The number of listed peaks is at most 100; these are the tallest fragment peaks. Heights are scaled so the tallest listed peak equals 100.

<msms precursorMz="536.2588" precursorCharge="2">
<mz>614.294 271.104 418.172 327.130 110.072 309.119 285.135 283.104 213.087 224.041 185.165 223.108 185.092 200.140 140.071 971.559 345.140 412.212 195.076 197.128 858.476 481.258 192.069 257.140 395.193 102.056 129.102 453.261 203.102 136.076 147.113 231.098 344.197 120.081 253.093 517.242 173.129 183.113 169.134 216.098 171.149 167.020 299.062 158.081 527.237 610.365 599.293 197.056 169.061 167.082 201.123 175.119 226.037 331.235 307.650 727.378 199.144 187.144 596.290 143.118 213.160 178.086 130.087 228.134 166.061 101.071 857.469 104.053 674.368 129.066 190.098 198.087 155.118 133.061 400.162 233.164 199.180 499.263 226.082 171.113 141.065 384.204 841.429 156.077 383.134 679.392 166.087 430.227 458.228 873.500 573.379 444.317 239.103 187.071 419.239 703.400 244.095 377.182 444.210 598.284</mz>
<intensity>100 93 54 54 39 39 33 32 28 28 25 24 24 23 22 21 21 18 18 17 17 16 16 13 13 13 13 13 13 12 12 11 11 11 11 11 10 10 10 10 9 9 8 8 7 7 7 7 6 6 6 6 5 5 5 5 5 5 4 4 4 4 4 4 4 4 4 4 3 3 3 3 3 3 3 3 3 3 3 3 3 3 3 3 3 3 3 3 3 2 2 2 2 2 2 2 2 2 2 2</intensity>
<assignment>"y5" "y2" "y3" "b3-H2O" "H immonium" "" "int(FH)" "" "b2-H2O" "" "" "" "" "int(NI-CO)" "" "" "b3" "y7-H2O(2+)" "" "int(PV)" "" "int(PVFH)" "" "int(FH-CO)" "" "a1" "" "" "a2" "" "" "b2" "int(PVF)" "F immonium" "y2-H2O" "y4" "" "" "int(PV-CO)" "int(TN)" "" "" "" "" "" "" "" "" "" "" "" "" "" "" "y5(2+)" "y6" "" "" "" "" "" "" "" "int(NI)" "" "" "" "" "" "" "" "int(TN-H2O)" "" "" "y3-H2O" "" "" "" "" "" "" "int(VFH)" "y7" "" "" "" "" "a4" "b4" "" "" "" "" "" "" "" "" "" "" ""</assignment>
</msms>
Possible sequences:
- ETNIPVFHD - 99%
Modifications: none | Precursor error: -0.2 ppm | Share of listed intensity explained: 53% | Protein match: Bifunctional malic/malolactic enzyme (ytsJ, O34962) | Termini: one end was not made by the enzyme | Residues the ladder does not order: E1-T2, H8-D9

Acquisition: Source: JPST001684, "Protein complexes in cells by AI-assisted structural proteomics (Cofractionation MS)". Taxonomy: Bacillus subtilis subsp. subtilis str. 168. Sample details: strain: 168. Enzyme used for proteolysis: trypsin. Mass spectrometer: Q Exactive.